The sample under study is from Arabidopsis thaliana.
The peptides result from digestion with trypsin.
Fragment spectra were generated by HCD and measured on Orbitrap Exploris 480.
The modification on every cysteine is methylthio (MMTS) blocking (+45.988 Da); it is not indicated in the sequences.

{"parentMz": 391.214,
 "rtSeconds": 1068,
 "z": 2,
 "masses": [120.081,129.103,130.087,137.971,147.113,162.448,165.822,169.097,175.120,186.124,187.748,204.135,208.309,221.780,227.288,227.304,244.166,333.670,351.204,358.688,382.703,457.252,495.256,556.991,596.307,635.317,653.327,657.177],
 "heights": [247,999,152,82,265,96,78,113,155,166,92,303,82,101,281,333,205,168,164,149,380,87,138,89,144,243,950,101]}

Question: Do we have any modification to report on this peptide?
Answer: No.

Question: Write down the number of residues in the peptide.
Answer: Its length is 8 residues.

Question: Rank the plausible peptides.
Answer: KGTGSFGK 0.99

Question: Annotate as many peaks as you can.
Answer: 120.081: F immonium; 129.103: y1-H2O; 130.087: y1-NH3; 147.113: y1; 169.097: b2-NH3; 186.124: b2; 204.135: y2; 351.204: y3; 382.703: precursor-NH3++; 495.256: y5; 596.307: y6; 635.317: b7; 653.327: y7

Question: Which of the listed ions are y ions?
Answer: y1, y2, y3, y5, y6 and y7.

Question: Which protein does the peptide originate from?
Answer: Large ribosomal subunit protein eL37z (RPL37A, Q8LFH7), residues 3 to 10; the same sequence is also encoded elsewhere (other genes: 5).